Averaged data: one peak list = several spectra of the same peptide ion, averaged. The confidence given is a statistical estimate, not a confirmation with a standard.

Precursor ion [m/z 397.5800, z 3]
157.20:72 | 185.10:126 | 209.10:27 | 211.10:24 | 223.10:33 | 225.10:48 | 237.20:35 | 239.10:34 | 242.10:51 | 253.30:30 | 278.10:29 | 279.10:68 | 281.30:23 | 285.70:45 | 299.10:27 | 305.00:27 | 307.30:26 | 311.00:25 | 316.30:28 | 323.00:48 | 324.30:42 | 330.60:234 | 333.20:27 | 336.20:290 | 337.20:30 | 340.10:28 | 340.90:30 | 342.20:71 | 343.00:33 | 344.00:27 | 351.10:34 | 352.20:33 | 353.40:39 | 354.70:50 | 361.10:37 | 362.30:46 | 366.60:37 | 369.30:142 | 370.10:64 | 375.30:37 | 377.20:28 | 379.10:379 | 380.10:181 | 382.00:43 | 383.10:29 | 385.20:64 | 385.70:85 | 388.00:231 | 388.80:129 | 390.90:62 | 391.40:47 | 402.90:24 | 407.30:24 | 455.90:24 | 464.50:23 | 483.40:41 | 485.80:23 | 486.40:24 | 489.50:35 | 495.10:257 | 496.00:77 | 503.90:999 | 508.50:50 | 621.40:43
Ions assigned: 369.30 [y3] | 483.40 [y4] | 503.90 [y9++] | 185.10 [b2] | 508.50 [b5] | 621.40 [b6] | 495.10 [y9-H2O++]
Candidate: ALPLLLSNPPR
Probability: 98%
Modified residues: none
Formula: C55H95N15O14
Theoretical neutral mass: 1189.7183 Da
Share of listed intensity explained: 33%
Protein match: ATP-dependent RNA helicase dbp5 (dbp5, Q09747)
Residues: 144-154
Protein's organism: Schizosaccharomyces pombe

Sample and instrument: This one is from Schizosaccharomyces pombe. Fragmentation method: CID. Expect fragment mass errors of up to 0.5 m/z.